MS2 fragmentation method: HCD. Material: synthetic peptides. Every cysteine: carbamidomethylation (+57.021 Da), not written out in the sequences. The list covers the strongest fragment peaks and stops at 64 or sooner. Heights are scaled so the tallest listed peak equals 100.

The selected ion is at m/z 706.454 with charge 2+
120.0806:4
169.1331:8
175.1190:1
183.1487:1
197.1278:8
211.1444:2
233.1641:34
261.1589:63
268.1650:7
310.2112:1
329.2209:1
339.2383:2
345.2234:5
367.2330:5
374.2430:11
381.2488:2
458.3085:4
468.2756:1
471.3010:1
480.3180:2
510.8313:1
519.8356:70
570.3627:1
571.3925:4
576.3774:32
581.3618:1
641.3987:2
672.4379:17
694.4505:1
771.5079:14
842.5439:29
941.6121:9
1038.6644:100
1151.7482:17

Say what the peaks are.
- 1038.66: y10
- 519.84: y10²⁺
- 261.16: b2
- 233.16: a2
- 576.38: y11²⁺
- 842.54: y8
- 1151.75: y11
- 672.44: y6
- 771.51: y7
- 374.24: b3
- 941.61: y9
- 169.13: internal-PV-CO
- 197.13: internal-PV
- 268.17: internal-PVA
- 345.22: y3
- 367.23: internal-PVAV
- 120.08: F immonium
- 571.39: y5
- 458.31: y4
- 211.14: internal-LP
- 381.25: internal-LPVA
- 641.40: b6
- 310.21: internal-LPV
- 570.36: b5
- 183.15: internal-LP-CO
- 581.36: internal-PVAVTI
- 175.12: y1
- 510.83: y10-H2O²⁺

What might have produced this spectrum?
1) FILPVAVTILGLR | 0.99

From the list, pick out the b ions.
b2, b3, b5 and b6.

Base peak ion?
Peak m/z 1038.6644 -> y10: the last 10 residues (PVAVTILGLR), charge 1+.

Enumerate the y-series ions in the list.
y1, y3, y4, y5, y6, y7, y8, y9, y10 and y11.

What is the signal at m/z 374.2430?
m/z 374.2430 corresponds to b3, i.e. the first 3 residues (FIL), charge 1+.